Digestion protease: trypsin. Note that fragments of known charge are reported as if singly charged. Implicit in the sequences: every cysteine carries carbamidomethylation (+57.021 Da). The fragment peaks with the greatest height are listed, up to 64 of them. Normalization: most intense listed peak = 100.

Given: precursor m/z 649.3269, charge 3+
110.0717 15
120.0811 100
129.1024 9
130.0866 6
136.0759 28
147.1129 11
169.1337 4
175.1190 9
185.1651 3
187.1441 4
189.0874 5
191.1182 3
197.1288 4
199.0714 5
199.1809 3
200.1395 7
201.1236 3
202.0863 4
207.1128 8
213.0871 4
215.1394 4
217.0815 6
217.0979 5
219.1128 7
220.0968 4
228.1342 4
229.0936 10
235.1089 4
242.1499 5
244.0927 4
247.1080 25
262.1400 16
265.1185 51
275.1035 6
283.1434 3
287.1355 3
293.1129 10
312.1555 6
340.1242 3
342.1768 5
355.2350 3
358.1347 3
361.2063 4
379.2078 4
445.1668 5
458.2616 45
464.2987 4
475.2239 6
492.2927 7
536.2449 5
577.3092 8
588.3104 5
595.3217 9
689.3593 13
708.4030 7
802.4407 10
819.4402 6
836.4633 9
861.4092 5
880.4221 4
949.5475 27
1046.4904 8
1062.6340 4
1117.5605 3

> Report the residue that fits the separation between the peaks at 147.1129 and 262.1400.
Gap of 115.0271 observed, consistent with residue mass 115.0269 for aspartate (D).

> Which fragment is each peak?
147.1129  y1
262.1400  y2
361.2063  y3
458.2616  y4
595.3217  y5
708.4030  y6
836.4633  y7
949.5475  y8
1062.6340  y9
293.1129  b2
129.1024  y1-H2O
130.0866  y1-NH3
577.3092  y5-H2O
819.4402  y7-NH3
275.1035  b2-H2O
265.1185  a2
169.1337  int. PV-CO
189.0874  int. SE-CO
197.1288  int. PV
199.0714  int. SE-H2O
200.1395  int. NI-CO
207.1128  int. FS-CO
217.0815  int. SE
217.0979  int. FS-H2O
228.1342  int. NI
229.0936  int. NN
235.1089  int. FS
242.1499  int. LQ
244.0927  int. EN
312.1555  int. PVD
340.1242  int. ENN-H2O
342.1768  int. NNI
355.2350  int. ILQ
358.1347  int. ENN
379.2078  int. QLH
445.1668  int. SENN
492.2927  int. LQLH
110.0717  immonium H
120.0811  immonium F
136.0759  immonium Y

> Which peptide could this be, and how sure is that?
EYFSENNILQLHPVDK - confident